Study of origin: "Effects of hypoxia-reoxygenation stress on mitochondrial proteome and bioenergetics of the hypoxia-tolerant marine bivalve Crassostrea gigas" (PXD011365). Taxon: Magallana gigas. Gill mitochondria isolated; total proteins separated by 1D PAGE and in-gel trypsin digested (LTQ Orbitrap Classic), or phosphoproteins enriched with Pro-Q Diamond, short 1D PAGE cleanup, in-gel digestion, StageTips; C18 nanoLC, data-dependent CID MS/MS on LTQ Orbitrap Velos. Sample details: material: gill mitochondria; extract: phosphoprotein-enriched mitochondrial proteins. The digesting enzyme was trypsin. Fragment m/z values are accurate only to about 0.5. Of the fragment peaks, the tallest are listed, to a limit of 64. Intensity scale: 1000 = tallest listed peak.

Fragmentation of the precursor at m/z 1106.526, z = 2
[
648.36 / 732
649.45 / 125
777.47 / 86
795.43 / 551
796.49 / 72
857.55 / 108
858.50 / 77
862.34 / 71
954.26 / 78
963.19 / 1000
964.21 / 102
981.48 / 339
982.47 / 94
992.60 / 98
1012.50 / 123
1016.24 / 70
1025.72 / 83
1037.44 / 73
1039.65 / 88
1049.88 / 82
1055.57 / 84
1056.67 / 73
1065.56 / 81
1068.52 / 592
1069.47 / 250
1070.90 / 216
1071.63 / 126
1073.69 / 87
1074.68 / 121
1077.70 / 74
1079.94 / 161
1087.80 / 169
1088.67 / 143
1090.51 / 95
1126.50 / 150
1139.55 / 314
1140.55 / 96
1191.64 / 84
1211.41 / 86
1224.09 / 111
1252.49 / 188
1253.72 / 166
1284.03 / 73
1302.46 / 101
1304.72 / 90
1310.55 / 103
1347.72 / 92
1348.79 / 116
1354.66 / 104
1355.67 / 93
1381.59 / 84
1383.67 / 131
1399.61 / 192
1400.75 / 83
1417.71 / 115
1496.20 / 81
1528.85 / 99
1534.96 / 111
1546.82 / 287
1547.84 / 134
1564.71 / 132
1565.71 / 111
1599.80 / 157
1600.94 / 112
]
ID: STVPDISEMLASWFPSTDTK
P(correct): 99%
Chemical formula: C98H150N22O34S; Cleavages seen: 10 of 19; Measured neutral mass: 2211.037 Da; Order not fixed by the main ion series: S1-T2, P4-I6, S7-E8, P15-K20
Annotation:
648.36 → y6
795.43 → y7
981.48 → y8
1068.52 → y9
1139.55 → y10
1252.49 → y11
1383.67 → y12
1599.80 → y14
963.19 → y17^2
1012.50 → y18^2
1417.71 → b13
1564.71 → b14
1055.57 → b10-H2O
1126.50 → b11-H2O
1399.61 → b13-H2O
1546.82 → b14-H2O
649.45 → y6 isotope
796.49 → y7 isotope
982.47 → y8 isotope
1069.47 → y9 isotope
1140.55 → y10 isotope
1400.75 → b13-H2O isotope
1547.84 → b14-H2O isotope
1565.71 → b14 isotope
1600.94 → y14 isotope